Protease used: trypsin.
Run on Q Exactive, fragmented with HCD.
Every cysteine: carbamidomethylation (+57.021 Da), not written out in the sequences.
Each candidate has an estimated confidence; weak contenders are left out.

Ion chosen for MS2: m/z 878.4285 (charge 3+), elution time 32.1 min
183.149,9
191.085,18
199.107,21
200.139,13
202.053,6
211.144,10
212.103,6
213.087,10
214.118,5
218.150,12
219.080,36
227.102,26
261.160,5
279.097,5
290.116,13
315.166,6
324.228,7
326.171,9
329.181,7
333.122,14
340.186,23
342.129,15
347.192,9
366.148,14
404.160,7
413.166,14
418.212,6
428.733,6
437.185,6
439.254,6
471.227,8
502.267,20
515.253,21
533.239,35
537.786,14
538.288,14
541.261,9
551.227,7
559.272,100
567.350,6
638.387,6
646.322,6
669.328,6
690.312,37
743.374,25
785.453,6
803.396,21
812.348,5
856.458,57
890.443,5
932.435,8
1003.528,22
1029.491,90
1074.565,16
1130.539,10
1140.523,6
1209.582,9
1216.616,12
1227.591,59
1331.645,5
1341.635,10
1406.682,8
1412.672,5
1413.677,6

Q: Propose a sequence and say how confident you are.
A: SMAKDPIIFAM(ox)ANPTPEIMPDEAK
Confidence: secure
Also possible: n/a

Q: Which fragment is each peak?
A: 183.149 -> internal-PI-CO, 191.085 -> a2, 199.107 -> internal-PT, 200.139 -> y2-H2O, 211.144 -> internal-PI, 212.103 -> internal-NP, 213.087 -> internal-DP, 218.150 -> y2, 219.080 -> b2, 227.102 -> internal-PE, 261.160 -> internal-IF, 290.116 -> b3, 315.166 -> internal-AKD, 324.228 -> internal-PII, 326.171 -> internal-DPI, 329.181 -> y3-H2O, 333.122 -> internal-M(ox)AN, 340.186 -> internal-PEI, 342.129 -> internal-PDE, 347.192 -> y3, 366.148 -> internal-FAM(ox), 404.160 -> internal-AM(ox)AN, 413.166 -> internal-PDEA, 418.212 -> b4, 428.733 -> b8 2+, 437.185 -> internal-FAM(ox)A, 439.254 -> internal-DPII, 471.227 -> internal-PEIM, 502.267 -> b9 2+, 515.253 -> y9 2+, 533.239 -> b5, 537.786 -> b10 2+, 538.288 -> internal-PTPEI, 541.261 -> y5-H2O, 559.272 -> y5, 669.328 -> internal-PTPEIM, 690.312 -> y6, 743.374 -> b7, 803.396 -> y7, 856.458 -> b8, 932.435 -> y8, 1003.528 -> b9, 1029.491 -> y9, 1074.565 -> b10, 1130.539 -> y10, 1209.582 -> y11-H2O, 1227.591 -> y11, 1341.635 -> y12, 1406.682 -> b13, 1412.672 -> y13, 1413.677 -> y13 isotope

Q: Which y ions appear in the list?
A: y2, y3, y5, y6, y7, y8, y9, y10, y11, y12 and y13.

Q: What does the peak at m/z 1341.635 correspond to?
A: The ion y12 gives the peak at m/z 1341.635; it corresponds to the last 12 residues (NPTPEIMPDEAK), charge 1+.